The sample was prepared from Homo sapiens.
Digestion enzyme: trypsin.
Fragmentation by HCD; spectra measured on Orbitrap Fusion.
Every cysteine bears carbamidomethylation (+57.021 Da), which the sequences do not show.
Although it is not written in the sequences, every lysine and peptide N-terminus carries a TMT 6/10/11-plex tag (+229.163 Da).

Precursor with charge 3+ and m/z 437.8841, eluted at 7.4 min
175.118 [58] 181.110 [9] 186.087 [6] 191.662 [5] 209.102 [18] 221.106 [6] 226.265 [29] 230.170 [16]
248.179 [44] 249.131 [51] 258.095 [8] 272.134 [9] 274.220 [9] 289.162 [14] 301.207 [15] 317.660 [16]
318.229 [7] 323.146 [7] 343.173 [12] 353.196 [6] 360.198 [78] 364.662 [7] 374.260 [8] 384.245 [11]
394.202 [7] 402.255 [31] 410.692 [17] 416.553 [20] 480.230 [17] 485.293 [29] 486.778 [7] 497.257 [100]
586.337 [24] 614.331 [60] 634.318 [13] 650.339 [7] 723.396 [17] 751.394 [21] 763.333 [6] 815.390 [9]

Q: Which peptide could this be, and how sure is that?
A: ATM(ox)EHHANR
Reliability: confident

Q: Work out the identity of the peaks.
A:
175.118  y1
181.110  int HA-CO
186.087  int AN
209.102  int HA
230.170  tag ion
249.131  y4++
272.134  y2-NH3
289.162  y2
301.207  b1
317.660  y5++
323.146  int HAN
343.173  y3-NH3
360.198  y3
374.260  a2
384.245  b2-H2O
402.255  b2
416.553  precursor-CH4SO+++
480.230  y4-NH3
485.293  b3-CH4SO
497.257  y4
614.331  b4-CH4SO
634.318  y5
751.394  b5-CH4SO
815.390  b5

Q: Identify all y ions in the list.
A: y1, y2, y3, y4 and y5.